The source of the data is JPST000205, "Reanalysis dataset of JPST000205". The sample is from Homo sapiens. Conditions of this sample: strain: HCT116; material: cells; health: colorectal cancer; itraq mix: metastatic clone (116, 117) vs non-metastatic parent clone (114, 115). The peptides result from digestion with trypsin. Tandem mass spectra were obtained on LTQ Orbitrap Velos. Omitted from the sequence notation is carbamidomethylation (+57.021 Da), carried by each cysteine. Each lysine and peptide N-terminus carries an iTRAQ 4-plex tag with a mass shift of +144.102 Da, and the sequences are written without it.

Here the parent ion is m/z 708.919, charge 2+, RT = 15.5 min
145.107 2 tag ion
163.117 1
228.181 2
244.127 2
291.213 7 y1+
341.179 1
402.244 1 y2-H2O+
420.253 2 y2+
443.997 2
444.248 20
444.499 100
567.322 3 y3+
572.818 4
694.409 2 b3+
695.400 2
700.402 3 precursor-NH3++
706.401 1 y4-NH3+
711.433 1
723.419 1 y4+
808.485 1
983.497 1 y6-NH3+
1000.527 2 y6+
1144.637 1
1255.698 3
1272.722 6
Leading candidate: KYNRFEK
Confidence in the match: fairly confident
Could also be: -
Mods: only the fixed ones
Chemical formula: C57[13C]9H105N16[15N]3O15
Monoisotopic mass: 1415.8251 Da
Intensity explained: 14%
Bond coverage: 5 of 6
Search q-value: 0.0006
Neutral mass: 1415.823 Da